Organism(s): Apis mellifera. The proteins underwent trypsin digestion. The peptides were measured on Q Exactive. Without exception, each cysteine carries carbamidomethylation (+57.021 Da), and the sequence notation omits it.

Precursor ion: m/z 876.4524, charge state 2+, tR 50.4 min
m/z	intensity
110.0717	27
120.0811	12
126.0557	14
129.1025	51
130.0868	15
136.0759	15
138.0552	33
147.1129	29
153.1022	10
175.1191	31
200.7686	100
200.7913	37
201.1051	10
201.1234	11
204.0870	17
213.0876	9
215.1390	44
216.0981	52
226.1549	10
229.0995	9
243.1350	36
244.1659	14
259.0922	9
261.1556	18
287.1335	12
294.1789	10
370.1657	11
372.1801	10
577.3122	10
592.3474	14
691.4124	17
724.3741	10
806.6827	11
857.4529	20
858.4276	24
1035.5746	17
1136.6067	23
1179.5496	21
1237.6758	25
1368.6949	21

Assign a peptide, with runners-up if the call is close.
SQAPMTTGTSVVGIQFK
How sure: secure

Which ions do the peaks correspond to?
b2 = 216.0981 | y1-H2O = 129.1025 | y1 = 147.1129 | y12 = 1237.6758 | y13 = 1368.6949 | y6 = 691.4124 | y10 = 1035.5746 | y1-NH3 = 130.0868 | y5 = 592.3474 | b3 = 287.1335 | imm. F = 120.0811 | y14-H2O(2+) = 724.3741 | y2 = 294.1789

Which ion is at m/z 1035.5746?
Identity of m/z 1035.5746: y10 - the last 10 residues (GTSVVGIQFK), charge 1+.

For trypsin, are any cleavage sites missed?
None present.

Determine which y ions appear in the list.
y1, y2, y5, y6, y10, y12 and y13.